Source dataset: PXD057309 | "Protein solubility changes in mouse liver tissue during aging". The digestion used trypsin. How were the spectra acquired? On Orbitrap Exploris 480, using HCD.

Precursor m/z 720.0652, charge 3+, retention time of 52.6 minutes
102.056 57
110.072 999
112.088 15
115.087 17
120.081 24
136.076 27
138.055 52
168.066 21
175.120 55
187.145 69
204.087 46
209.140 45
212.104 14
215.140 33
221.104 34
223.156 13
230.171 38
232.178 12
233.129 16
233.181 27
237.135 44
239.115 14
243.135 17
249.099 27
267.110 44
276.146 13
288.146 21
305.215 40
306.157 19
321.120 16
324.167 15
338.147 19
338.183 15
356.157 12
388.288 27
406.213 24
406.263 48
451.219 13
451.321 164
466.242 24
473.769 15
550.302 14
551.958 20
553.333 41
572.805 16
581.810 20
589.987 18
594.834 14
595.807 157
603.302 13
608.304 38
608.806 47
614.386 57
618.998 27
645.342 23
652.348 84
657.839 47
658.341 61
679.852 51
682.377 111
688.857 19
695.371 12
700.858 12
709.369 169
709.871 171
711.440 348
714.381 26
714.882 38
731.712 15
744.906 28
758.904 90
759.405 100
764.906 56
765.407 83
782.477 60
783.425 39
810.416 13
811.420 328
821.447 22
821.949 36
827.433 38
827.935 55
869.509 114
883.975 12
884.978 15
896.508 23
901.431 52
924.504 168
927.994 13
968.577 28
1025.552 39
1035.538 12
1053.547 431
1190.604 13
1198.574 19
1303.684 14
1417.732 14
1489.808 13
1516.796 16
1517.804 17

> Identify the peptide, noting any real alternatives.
{"(+304.21)-TFEELEHVSAPYK(+304.21)": "99%"}

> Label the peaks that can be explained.
  102.056 E immonium
  110.072 H immonium
  120.081 F immonium
  136.076 Y immonium
  209.140 int. HV-CO
  215.140 int. EL-CO
  237.135 int. HV
  239.115 int. EH-CO
  243.135 int. EL
  249.099 int. EH-H2O
  267.110 int. EH
  305.215 intact tag
  306.157 int. HVS-H2O
  324.167 int. HVS
  406.263 b_1
  451.321 y_1
  553.333 b_2
  595.807 b_7++
  614.386 y_2
  645.342 b_8++
  679.852 b_9-H2O++
  682.377 b_3
  688.857 b_9++
  711.440 y_3
  782.477 y_4
  783.425 a_4
  811.420 b_4
  869.509 y_5
  896.508 a_5
  924.504 b_5
  968.577 y_6
  1025.552 a_6
  1035.538 b_6-H2O
  1053.547 b_6
  1190.604 b_7

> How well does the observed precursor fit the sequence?
Computed m/z 720.0607, giving +6.2 ppm error.

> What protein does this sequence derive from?
S1 RNA-binding domain-containing protein 1 (Srbd1, Q497V5), residues 299 to 311.

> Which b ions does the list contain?
b1, b2, b3, b4, b5, b6, b7, b8 and b9.